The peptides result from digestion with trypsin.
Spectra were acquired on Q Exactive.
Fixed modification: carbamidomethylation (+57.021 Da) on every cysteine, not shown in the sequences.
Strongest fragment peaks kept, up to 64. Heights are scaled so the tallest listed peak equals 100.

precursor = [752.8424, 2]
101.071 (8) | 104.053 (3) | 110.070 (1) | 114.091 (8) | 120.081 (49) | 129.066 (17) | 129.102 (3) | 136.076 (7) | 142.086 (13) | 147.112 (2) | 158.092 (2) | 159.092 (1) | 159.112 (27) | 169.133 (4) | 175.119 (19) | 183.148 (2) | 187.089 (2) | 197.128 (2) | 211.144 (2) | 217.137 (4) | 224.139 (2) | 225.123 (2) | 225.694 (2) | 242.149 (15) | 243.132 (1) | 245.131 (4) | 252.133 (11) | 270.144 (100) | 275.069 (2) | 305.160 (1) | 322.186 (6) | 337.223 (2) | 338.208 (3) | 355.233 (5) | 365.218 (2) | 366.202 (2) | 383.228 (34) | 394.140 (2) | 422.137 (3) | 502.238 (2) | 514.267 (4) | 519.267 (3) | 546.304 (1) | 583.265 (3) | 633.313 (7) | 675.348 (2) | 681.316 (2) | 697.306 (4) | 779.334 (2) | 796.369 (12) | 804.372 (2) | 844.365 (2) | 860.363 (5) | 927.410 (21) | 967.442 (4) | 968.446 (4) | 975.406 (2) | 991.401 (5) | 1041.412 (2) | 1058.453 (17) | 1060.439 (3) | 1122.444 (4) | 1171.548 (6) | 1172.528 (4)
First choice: [Formyl]-LQLMMYNNM[Oxidation]FR
Probability correct: 80%
Alternative assignments: something else (20%)
Observed mass: 1503.670 Da
Peak assignments: 175.119 y1, 322.186 y2, 583.265 y4, 697.306 y5, 860.363 y6, 991.401 y7, 1122.444 y8, 142.086 b1, 270.144 b2, 383.228 b3, 514.267 b4, 158.092 y1-NH3, 305.160 y2-NH3, 519.267 y4-CH4SO, 796.369 y6-CH4SO, 927.410 y7-CH4SO, 1058.453 y8-CH4SO, 252.133 b2-H2O, 365.218 b3-H2O, 366.202 b3-NH3, 114.091 a1, 242.149 a2, 355.233 a3, 217.137 LM-CO internal, 245.131 LM internal, 101.071 imm. Q, 104.053 imm. M, 120.081 imm. F, 136.076 imm. Y